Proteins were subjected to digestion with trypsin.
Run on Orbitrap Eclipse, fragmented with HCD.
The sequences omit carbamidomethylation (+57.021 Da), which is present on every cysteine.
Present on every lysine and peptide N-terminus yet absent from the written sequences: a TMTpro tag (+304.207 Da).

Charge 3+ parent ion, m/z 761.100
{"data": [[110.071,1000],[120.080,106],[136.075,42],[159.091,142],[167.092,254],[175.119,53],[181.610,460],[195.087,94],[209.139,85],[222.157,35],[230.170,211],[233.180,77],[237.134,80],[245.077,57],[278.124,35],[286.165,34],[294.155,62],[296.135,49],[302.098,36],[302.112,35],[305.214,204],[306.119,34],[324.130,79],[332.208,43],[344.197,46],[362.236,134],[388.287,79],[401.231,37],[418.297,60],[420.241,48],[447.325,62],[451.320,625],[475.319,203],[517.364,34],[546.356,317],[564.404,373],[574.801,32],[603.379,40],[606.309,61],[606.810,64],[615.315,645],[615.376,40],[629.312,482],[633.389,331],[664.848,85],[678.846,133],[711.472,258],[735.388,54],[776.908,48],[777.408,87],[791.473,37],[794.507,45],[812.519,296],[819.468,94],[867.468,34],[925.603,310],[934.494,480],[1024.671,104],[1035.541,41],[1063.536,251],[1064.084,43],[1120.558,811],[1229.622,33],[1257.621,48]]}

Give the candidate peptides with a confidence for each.
GLASWDEGHVLTFLK, 99%

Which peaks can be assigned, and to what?
110.071: immonium H
120.080: immonium F
159.091: immonium W
167.092: internal GH-CO
195.087: internal GH
209.139: internal HV-CO
237.134: internal HV
245.077: internal DE
294.155: internal GHV
302.098: internal DEG
302.112: internal WD
305.214: cleaved tag
306.119: internal EGH-H2O
324.130: internal EGH
362.236: b1+
447.325: a2+
451.320: y1+
475.319: b2+
546.356: b3+
564.404: y2+
615.376: b4-H2O+
629.312: b9++
633.389: b4+
678.846: b10++
711.472: y3+
735.388: b11++
776.908: b12-H2O++
777.408: b12-H2O++ M+1
791.473: a5+
794.507: y4-H2O+
812.519: y4+
819.468: b5+
925.603: y5+
934.494: b6+
1024.671: y6+
1035.541: a7+
1063.536: b7+
1120.558: b8+
1229.622: a9+
1257.621: b9+

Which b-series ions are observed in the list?
b1, b2, b3, b4, b5, b6, b7, b8, b9, b10 and b11.

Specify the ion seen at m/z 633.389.
The peak at m/z 633.389 is the ion b4+, which here means the first 4 residues (GLAS), charge 1+.

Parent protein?
Sulfhydryl oxidase 2 (QSOX2, Q6ZRP7), residues 545 to 559.

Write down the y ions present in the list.
y1, y2, y3, y4, y5 and y6.